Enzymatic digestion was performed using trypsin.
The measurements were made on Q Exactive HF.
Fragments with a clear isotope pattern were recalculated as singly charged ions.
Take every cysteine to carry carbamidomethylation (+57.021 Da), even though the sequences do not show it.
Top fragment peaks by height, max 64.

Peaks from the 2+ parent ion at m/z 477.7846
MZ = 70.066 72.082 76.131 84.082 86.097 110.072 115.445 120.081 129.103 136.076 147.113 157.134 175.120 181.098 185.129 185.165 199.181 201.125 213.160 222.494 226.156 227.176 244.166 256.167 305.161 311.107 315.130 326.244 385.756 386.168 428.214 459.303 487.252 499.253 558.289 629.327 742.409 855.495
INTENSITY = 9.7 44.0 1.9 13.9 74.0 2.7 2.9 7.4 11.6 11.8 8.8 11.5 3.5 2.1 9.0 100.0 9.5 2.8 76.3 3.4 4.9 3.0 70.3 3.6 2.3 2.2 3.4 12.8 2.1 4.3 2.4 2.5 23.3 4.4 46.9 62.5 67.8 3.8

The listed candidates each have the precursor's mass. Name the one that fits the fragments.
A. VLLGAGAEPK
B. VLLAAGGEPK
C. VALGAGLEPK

B (VLLAAGGEPK). A count of matched b and y ions gives 7 for A, 9 for B and 3 for C.

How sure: very high
Marked peaks:
147.113 → y_1
244.166 → y_2
487.252 → y_5
558.289 → y_6
629.327 → y_7
742.409 → y_8
855.495 → y_9
213.160 → b_2
326.244 → b_3
129.103 → y_1-H2O
226.156 → y_2-H2O
185.165 → a_2
157.134 → int. LA-CO
185.129 → int. LA
199.181 → int. LL-CO
227.176 → int. LL
256.167 → int. LAA
315.130 → int. AGGE
70.066 → imm P
72.082 → imm V
84.082 → imm K-NH3
86.097 → imm L/I